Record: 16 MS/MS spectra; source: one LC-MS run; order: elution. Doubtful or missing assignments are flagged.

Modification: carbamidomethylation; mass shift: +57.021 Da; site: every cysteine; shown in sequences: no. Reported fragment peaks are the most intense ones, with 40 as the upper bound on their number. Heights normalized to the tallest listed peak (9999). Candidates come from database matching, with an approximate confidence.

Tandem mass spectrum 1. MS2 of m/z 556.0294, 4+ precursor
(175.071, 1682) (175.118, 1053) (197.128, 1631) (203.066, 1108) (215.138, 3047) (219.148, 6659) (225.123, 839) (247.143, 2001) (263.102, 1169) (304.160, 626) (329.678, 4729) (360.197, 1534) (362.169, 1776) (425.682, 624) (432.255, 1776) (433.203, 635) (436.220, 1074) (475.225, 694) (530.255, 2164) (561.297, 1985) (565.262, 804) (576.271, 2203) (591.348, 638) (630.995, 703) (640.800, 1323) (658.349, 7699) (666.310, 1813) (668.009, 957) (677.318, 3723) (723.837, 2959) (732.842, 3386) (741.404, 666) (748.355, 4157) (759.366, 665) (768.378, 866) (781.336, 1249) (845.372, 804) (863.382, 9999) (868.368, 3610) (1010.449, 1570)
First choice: DSQSANHSSRPLPSVPEERK
Certainty: fairly confident
Species: Sparus aurata | Precursor neutral mass: 2220.088 Da
Ion assignments: {"y3+": 432.255, "y4+": 561.297, "y5+": 658.349, "y5++": 329.678, "y13++": 741.404, "y17+++": 630.995, "b2+": 203.066, "b12++": 640.800, "b14++": 732.842, "b14-H2O++": 723.837, "a2+": 175.071, "PLPSVP internal": 591.348}

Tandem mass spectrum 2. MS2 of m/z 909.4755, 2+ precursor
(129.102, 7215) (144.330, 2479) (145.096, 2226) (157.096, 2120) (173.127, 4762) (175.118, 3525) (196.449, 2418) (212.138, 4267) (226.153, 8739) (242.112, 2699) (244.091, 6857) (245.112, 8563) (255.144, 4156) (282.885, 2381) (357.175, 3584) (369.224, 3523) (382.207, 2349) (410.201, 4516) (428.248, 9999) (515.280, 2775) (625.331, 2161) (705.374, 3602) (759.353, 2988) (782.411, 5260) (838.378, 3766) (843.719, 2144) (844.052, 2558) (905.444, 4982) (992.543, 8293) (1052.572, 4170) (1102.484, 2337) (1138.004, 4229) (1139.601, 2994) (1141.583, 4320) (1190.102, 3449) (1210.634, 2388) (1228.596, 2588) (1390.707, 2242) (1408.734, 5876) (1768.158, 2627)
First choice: PSGPAPTASPAAAVQSPPSK
Certainty: fairly confident
Precursor neutral mass: 1816.936 Da
Ion assignments: {"y4+": 428.248, "y5+": 515.280, "y11+": 1052.572, "y12+": 1139.601, "y13+": 1210.634, "y15+": 1408.734, "b3+": 242.112, "b5+": 410.201, "y1-H2O+": 129.102, "y6-H2O+": 625.331, "a2+": 157.096, "a5+": 382.207, "PTAS internal": 357.175}

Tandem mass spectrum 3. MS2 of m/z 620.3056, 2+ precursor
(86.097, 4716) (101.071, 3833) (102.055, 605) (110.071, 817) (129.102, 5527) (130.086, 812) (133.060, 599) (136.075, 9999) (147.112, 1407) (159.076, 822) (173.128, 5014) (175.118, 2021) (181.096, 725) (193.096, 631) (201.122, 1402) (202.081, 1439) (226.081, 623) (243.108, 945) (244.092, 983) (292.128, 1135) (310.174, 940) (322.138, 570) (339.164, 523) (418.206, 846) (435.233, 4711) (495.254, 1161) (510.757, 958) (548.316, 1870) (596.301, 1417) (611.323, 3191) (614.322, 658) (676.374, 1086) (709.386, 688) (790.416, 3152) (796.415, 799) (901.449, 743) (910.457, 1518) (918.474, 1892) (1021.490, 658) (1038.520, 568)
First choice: TGYQNQLPYR
Certainty: fairly confident
Species: Sparus aurata | Precursor neutral mass: 1238.597 Da
Ion assignments: {"y1+": 175.118, "y3+": 435.233, "y4+": 548.316, "y5+": 676.374, "y6+": 790.416, "y7+": 918.474, "b2+": 159.076, "b3+": 322.138, "y3-NH3+": 418.206, "y7-NH3+": 901.449, "QN internal": 243.108, "YQ internal": 292.128, "Imm-L/I": 86.097, "Imm-Q": 101.071, "Imm-Y": 136.075}
Another precursor seems to contribute: SLQNSLTGQYK (2+, m/z 619.82): y1+ 147.112, b2+ 201.122, y2+ 310.174, y4+ 495.254, y5+ 596.301, y6+ 709.386, y7+ 796.415, y8+ 910.457, y9+ 1038.520

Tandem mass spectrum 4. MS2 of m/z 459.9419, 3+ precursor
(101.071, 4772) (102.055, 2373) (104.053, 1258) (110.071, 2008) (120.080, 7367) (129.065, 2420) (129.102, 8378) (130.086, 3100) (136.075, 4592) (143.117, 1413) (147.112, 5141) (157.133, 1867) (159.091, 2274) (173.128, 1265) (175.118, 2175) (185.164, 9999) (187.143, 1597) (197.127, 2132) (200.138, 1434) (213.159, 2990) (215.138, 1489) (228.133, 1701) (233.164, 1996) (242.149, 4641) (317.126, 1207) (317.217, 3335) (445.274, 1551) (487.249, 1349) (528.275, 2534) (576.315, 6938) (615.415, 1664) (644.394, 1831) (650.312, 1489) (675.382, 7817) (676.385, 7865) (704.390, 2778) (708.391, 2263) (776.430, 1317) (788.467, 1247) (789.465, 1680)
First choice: KSDGVYIINLKK
Certainty: fairly confident
Species: Sparus aurata | Precursor neutral mass: 1376.804 Da
Ion assignments: {"y1+": 147.112, "y5+": 615.415, "b5+": 487.249, "b6+": 650.312, "y1-H2O+": 129.102, "y1-NH3+": 130.086, "Imm-Y": 136.075}

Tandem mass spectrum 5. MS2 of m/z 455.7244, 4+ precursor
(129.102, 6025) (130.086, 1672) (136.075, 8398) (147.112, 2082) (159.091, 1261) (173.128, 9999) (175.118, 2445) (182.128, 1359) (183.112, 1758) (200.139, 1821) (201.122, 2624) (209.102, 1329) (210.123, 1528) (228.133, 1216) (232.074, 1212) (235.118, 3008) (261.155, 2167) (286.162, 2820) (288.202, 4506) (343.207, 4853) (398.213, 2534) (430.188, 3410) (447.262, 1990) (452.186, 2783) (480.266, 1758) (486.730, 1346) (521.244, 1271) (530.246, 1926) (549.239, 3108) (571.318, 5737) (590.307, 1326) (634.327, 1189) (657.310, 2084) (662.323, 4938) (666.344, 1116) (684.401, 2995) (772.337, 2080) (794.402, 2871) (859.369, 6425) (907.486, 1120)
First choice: LPHAGGEVSLSDMQHNK
Certainty: confident
Species: Sparus aurata | Precursor neutral mass: 1818.868 Da
Ion assignments: {"y1+": 147.112, "y2+": 261.155, "y3+": 398.213, "y5+": 657.310, "y6+": 772.337, "y7+": 859.369, "y7++": 430.188, "y8++": 486.730, "y9++": 530.246, "b4++": 210.123, "b7+": 662.323, "y1-H2O+": 129.102, "y1-NH3+": 130.086, "y9-H2O++": 521.244, "a7+": 634.327, "PHAGGE internal": 549.239}

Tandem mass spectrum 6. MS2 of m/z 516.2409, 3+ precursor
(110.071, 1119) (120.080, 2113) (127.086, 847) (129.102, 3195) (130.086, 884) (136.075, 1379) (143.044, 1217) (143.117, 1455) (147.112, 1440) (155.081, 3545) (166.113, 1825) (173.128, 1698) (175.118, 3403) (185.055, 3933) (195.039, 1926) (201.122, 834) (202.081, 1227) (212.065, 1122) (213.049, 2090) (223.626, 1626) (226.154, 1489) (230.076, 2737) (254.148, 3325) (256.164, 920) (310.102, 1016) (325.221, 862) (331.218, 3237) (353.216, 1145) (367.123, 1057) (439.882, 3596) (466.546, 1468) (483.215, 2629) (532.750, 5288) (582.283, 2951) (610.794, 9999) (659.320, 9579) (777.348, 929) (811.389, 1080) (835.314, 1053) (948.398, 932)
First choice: DNPGVVLCMDDRR
Certainty: confident
Species: Sparus aurata | Precursor neutral mass: 1545.701 Da
Ion assignments: {"y1+": 175.118, "y2+": 331.218, "y2++": 166.113, "y3++": 223.626, "y8++": 532.750, "y10++": 610.794, "y11++": 659.320, "y11+++": 439.882, "b2+": 230.076, "b5+": 483.215, "b6+": 582.283, "y6-NH3+": 835.314, "y7-NH3+": 948.398, "b2-H2O+": 212.065, "b2-NH3+": 213.049, "b3-NH3+": 310.102, "b4-NH3+": 367.123, "a2+": 202.081, "PG-CO internal": 127.086, "PG internal": 155.081, "PGV internal": 254.148, "GVV internal": 256.164, "PGVV internal": 353.216}

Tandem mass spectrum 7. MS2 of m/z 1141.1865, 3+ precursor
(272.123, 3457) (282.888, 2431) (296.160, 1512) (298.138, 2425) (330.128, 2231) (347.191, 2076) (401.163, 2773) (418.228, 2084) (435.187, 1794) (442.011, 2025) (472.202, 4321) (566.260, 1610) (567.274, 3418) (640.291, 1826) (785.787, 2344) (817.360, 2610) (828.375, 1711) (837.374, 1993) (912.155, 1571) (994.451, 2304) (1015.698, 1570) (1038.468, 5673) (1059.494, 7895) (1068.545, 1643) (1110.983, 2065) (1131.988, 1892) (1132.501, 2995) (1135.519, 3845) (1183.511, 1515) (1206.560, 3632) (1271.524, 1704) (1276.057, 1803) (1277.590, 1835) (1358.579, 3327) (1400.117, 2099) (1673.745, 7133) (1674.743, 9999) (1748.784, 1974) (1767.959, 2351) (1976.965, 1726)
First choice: AAEEAPPTEAAPAEEAAAAPAEDTTPAASEGEAKAE
Certainty: fairly confident
Species: Sparus aurata | Precursor neutral mass: 3420.538 Da
Ion assignments: {"y3+": 347.191, "y4+": 418.228, "y11+": 1059.494, "y17+": 1673.745, "y17++": 837.374, "b3+": 272.123, "b4+": 401.163, "b5+": 472.202, "b11+": 1038.468, "b12+": 1135.519, "b13+": 1206.560, "b19+": 1748.784, "y17-H2O++": 828.375, "PPT internal": 296.160, "EAP internal": 298.138, "AEE internal": 330.128, "PPTEAA internal": 567.274, "y17+ 13C": 1674.743}

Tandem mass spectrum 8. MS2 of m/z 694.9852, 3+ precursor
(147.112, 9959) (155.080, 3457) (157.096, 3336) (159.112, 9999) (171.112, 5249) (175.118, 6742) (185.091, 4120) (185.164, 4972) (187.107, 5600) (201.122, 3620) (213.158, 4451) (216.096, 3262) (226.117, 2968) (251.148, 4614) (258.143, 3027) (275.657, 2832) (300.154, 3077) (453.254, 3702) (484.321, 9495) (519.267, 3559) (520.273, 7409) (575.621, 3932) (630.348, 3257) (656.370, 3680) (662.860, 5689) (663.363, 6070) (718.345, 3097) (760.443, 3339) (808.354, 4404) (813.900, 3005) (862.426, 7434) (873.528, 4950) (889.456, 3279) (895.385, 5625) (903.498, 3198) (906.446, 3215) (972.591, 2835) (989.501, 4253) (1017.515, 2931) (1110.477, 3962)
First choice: LGEM[+15.9949]WNGTASEDKQPFEK
Certainty: tentative
Precursor neutral mass: 2081.934 Da
Ion assignments: {"y1+": 147.112, "y4+": 520.273, "b2+": 171.112, "b3+": 300.154, "y2-H2O+": 258.143, "b16-H2O++": 895.385}

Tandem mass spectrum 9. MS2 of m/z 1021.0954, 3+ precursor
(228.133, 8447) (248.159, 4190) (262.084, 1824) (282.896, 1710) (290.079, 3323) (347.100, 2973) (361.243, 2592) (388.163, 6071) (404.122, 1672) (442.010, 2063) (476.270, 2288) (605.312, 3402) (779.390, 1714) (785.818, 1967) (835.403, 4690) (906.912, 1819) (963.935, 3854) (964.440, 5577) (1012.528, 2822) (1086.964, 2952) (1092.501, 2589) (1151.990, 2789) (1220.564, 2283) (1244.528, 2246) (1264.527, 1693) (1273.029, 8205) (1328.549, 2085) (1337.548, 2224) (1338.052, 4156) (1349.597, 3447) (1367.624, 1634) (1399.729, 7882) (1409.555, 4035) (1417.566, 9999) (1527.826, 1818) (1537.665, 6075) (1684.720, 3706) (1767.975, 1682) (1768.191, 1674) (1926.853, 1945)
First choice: NICEGGEEMDNKFGMEQQETEEDITK
Certainty: confident
Species: Sparus aurata | Precursor neutral mass: 3060.264 Da
Ion assignments: {"y2+": 248.159, "y3+": 361.243, "y4+": 476.270, "y5+": 605.312, "y7+": 835.403, "y8+": 964.440, "y9+": 1092.501, "y10+": 1220.564, "y11+": 1349.597, "y13+": 1537.665, "y14+": 1684.720, "y15++": 906.912, "y16+": 1926.853, "y16++": 963.935, "y18++": 1086.964, "y21++": 1244.528, "y22++": 1273.029, "y23++": 1337.548, "y24++": 1417.566, "b2+": 228.133, "b3+": 388.163, "y22-NH3++": 1264.527, "y23-H2O++": 1328.549, "CE-CO internal": 262.084, "CE internal": 290.079, "CEG internal": 347.100, "CEGG internal": 404.122, "y23++ 13C": 1338.052}

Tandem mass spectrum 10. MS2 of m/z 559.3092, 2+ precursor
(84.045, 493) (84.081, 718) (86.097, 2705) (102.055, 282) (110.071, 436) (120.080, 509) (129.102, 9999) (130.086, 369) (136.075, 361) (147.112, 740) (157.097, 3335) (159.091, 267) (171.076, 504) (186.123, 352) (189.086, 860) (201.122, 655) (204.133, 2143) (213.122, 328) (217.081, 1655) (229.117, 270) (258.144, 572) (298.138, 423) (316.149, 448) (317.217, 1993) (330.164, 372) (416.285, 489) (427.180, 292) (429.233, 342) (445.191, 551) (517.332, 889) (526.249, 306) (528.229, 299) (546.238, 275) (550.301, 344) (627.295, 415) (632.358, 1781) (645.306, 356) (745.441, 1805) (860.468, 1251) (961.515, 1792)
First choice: GVTDLDTVLGK
Certainty: confident
Species: Sparus aurata | Precursor neutral mass: 1116.604 Da
Ion assignments: {"y1+": 147.112, "y2+": 204.133, "y3+": 317.217, "y4+": 416.285, "y5+": 517.332, "y6+": 632.358, "y7+": 745.441, "y8+": 860.468, "y9+": 961.515, "b2+": 157.097, "b3+": 258.144, "y1-NH3+": 130.086, "y2-H2O+": 186.123, "a2+": 129.102, "prec-H2O++": 550.301, "TD-CO internal": 189.086, "VT internal": 201.122, "TD internal": 217.081, "DL internal": 229.117, "VTD-H2O internal": 298.138, "VTD internal": 316.149, "TDL internal": 330.164, "VTDL internal": 429.233, "TDLD internal": 445.191, "Imm-K-NH3": 84.081, "Imm-L/I": 86.097}

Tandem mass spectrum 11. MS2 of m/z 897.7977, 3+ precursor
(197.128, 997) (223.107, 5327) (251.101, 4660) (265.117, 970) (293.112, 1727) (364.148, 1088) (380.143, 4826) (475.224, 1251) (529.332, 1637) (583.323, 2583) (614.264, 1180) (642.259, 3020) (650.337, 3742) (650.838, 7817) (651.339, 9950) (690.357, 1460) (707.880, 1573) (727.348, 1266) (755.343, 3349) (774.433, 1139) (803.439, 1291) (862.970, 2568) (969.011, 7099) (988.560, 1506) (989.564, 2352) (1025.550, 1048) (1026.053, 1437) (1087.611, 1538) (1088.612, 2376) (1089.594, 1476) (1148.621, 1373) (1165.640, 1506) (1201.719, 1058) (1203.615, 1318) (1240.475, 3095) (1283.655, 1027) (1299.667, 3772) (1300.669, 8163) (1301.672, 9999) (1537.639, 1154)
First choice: FNDQHIPDSPYLVPVVAPANDARR
Certainty: tentative
Precursor neutral mass: 2690.371 Da
Ion assignments: {"y11+": 1165.640, "y11++": 583.323, "y16++": 862.970, "y18++": 969.011, "y19++": 1025.550, "b5+": 642.259, "b6+": 755.343, "y11-NH3+": 1148.621, "a5+": 614.264, "a6+": 727.348, "y19++ 13C": 1026.053}

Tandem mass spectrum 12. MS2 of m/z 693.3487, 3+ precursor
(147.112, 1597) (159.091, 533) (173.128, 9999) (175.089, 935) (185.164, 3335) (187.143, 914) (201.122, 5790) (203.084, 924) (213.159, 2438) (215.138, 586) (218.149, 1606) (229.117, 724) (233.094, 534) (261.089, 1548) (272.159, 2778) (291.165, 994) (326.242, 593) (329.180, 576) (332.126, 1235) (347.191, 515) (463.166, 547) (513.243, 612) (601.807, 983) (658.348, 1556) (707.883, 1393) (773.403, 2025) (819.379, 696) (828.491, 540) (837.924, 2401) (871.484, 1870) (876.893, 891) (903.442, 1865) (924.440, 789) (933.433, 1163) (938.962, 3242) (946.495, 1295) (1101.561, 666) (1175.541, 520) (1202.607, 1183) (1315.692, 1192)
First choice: IVIDFDSINHSGMLNSSTK
Certainty: fairly confident
Species: Sparus aurata | Precursor neutral mass: 2077.024 Da
Ion assignments: {"y1+": 147.112, "y9+": 924.440, "y11+": 1175.541, "y15++": 819.379, "y16++": 876.893, "y17++": 933.433, "b2+": 213.159, "b3+": 326.242, "a2+": 185.164}

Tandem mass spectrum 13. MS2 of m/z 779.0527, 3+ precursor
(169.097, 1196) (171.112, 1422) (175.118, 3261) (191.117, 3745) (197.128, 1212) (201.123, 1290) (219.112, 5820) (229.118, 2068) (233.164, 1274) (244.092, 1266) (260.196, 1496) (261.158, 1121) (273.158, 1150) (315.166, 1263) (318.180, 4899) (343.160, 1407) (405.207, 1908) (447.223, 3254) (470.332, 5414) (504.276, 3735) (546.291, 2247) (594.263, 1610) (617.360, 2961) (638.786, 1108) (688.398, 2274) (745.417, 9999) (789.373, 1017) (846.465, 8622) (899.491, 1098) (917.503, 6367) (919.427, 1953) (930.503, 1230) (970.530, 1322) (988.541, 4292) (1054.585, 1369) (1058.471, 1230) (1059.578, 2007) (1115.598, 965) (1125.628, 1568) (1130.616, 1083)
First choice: AFVEVNEEGTEAAAATGAIVTER
Certainty: confident
Species: Sparus aurata | Precursor neutral mass: 2334.136 Da
Ion assignments: {"y1+": 175.118, "y3+": 405.207, "y4+": 504.276, "y5+": 617.360, "y6+": 688.398, "y7+": 745.417, "y8+": 846.465, "y9+": 917.503, "y10+": 988.541, "y11+": 1059.578, "y12+": 1130.616, "b2+": 219.112, "b3+": 318.180, "b4+": 447.223, "b5+": 546.291, "b7+": 789.373, "y9-H2O+": 899.491, "y10-H2O+": 970.530, "b10-H2O+": 1058.471, "a2+": 191.117, "VT internal": 201.123, "VE internal": 229.118, "NE internal": 244.092, "AAAT internal": 315.166, "EVN internal": 343.160}

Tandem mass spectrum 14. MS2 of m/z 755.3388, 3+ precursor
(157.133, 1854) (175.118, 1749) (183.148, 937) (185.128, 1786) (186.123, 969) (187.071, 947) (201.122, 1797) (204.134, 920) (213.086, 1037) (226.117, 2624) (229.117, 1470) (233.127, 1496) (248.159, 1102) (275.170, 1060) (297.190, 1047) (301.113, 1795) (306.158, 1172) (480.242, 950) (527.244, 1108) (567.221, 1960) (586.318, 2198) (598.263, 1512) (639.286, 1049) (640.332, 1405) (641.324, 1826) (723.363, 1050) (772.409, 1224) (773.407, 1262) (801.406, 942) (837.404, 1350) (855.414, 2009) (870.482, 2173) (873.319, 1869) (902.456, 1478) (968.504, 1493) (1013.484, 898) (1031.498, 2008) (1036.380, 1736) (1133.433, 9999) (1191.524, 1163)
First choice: TPQAELTNLYPYCDYEMR
Certainty: confident
Species: Sparus aurata | Precursor neutral mass: 2262.995 Da
Ion assignments: {"y1+": 175.118, "y2+": 306.158, "y4+": 598.263, "y6+": 873.319, "y7+": 1036.380, "y8+": 1133.433, "y8++": 567.221, "b5+": 527.244, "b6+": 640.332, "b8+": 855.414, "b9+": 968.504, "b7-H2O+": 723.363, "b8-H2O+": 837.404, "PQ internal": 226.117}

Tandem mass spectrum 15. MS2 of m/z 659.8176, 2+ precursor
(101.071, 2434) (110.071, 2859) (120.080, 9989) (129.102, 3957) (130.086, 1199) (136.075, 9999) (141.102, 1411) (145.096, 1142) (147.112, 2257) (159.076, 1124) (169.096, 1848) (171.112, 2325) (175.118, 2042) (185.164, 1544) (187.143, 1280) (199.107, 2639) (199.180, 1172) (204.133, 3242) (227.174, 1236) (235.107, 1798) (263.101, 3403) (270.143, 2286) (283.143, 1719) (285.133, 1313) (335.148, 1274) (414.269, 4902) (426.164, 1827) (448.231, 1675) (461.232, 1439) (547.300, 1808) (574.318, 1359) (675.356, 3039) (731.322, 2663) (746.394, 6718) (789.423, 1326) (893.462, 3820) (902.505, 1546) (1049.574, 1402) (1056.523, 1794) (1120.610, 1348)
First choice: FDYFAQVLCR
Certainty: confident
Species: Sparus aurata | Precursor neutral mass: 1317.621 Da
Ion assignments: {"y1+": 175.118, "y2+": 335.148, "y3+": 448.231, "y4+": 547.300, "y5+": 675.356, "y6+": 746.394, "y7+": 893.462, "y8+": 1056.523, "b2+": 263.101, "b3+": 426.164, "a2+": 235.107, "Imm-Q": 101.071, "Imm-F": 120.080, "Imm-Y": 136.075}
Another precursor seems to contribute: TPAFLNNFPLGK (2+, m/z 659.86): y1+ 147.112, b2+ 199.107, y2+ 204.133, b3+ 270.143, y4+ 414.269, y7+ 789.423, y8+ 902.505, y9+ 1049.574, y10+ 1120.610

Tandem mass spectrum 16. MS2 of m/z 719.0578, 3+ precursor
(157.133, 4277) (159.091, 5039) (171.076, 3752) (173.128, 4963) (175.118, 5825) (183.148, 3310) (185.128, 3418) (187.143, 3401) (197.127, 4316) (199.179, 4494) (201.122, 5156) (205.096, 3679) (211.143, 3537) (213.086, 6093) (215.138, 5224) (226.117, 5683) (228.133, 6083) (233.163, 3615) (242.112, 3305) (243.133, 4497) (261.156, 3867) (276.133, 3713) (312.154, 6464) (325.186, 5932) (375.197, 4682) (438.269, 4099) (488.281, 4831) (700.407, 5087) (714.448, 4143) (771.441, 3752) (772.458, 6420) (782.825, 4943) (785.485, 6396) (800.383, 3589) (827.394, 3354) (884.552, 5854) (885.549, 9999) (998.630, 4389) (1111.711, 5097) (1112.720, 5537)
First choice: ELEQEVSGGATAVVALILNNK
Certainty: fairly confident
Species: Sparus aurata | Precursor neutral mass: 2154.152 Da
Ion assignments: {"y2+": 261.156, "y3+": 375.197, "y4+": 488.281, "y6+": 714.448, "y7+": 785.485, "y8+": 884.552, "b2+": 243.133, "a2+": 215.138}

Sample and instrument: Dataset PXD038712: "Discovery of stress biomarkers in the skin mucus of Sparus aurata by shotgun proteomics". The biological material was derived from Sparus aurata. Sample details: material: skin mucus; treatment: hypoxia. The proteins were cleaved with trypsin. Mass spectrometer: Q Exactive.